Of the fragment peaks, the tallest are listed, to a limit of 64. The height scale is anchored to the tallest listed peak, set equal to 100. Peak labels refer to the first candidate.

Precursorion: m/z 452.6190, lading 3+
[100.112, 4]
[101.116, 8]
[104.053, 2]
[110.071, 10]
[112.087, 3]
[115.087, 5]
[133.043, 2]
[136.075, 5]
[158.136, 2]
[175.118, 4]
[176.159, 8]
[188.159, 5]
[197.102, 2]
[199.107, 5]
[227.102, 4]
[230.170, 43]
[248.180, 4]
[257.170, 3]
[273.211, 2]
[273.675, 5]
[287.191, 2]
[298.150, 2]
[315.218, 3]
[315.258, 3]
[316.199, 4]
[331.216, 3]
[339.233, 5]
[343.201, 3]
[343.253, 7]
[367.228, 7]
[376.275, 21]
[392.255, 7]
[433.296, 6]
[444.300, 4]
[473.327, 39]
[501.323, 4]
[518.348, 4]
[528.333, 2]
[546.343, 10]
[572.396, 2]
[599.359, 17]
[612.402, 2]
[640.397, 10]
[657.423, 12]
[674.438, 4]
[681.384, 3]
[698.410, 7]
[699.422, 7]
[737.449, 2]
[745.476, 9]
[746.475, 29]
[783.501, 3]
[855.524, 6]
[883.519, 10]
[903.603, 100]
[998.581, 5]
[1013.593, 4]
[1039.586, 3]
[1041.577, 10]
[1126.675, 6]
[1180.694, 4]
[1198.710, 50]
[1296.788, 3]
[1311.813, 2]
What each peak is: [(376.275, "y1"), (473.327, "y2"), (699.422, "y4"), (855.524, "y5"), (1013.593, "y7"), (343.253, "b1"), (444.300, "b2"), (501.323, "b3"), (657.423, "b4"), (883.519, "b6"), (640.397, "b4-NH3"), (737.449, "b5-NH3"), (315.258, "a1"), (112.087, "imm(R-NH3)"), (230.170, "intact tag")]
Peptide call: (+229.16)-ITGRPEPK(+229.16)
P(correct): 99%
PTMs: a TMT 6/10/11-plex tag on the N-terminus and a TMT 6/10/11-plex tag on K8
Monoisotopic mass: 1354.8338 Da
Error: +1.0 ppm
Explained intensity: 31%
Backbone bonds with an ion: 6 of 7
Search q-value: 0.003
Taxon: Nematostella vectensis
Neutral mass: 1354.835 Da

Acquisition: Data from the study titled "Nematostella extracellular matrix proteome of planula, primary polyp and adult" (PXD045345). The sample derives from Nematostella vectensis. Recorded for this sample: material: decellularized mesoglea (extracellular matrix). Proteolytic enzyme: trypsin. Source instrument: Q Exactive.